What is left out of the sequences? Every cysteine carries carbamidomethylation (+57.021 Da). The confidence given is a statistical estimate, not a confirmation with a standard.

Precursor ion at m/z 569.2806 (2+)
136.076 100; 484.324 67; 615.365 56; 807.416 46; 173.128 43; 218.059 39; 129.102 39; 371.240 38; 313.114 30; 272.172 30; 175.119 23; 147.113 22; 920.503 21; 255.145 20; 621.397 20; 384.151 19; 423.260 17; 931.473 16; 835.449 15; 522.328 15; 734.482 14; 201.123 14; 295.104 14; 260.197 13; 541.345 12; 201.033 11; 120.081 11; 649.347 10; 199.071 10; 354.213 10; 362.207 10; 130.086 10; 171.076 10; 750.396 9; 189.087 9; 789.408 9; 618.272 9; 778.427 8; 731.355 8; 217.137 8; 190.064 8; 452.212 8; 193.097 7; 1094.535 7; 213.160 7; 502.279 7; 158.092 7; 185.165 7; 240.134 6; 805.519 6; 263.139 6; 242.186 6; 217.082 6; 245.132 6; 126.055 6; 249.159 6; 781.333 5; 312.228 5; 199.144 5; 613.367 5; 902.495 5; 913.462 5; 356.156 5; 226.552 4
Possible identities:
1) GCIGTFMPVR, 99%
Modifications: only the fixed ones; Error: -0.4 ppm; Bond coverage: 7 of 9; Taxon: Fervidobacterium pennivorans; Observed mass: 1136.547 Da
Explained peaks:
ion	m/z
y(1)	175.119
y(3)	371.240
y(4)	502.279
y(5)	649.347
y(6)	750.396
y(7)	807.416
y(8)	920.503
b(2)	218.059
y(1)-NH3	158.092
y(3)-NH3	354.213
y(7)-H2O	789.408
y(8)-H2O	902.495
b(6)-H2O	618.272
a(2)	190.064
imm. F	120.081
Probable co-eluting peptide: ESNALVVYIK, charge 2, m/z 568.32; its peaks: y(1) 147.113, b(2) 217.082, y(2) 260.197, y(3) 423.260, y(4) 522.328, y(5) 621.397, y(6) 734.482, y(7) 805.519

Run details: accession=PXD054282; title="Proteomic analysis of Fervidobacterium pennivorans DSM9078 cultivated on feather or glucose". Material from Fervidobacterium pennivorans DSM 9078 was analysed. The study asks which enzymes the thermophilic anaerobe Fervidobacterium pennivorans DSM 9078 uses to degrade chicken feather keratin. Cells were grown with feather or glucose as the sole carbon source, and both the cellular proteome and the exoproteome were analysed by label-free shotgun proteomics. The sample was digested using trypsin. The measurements were made on Orbitrap Exploris 480.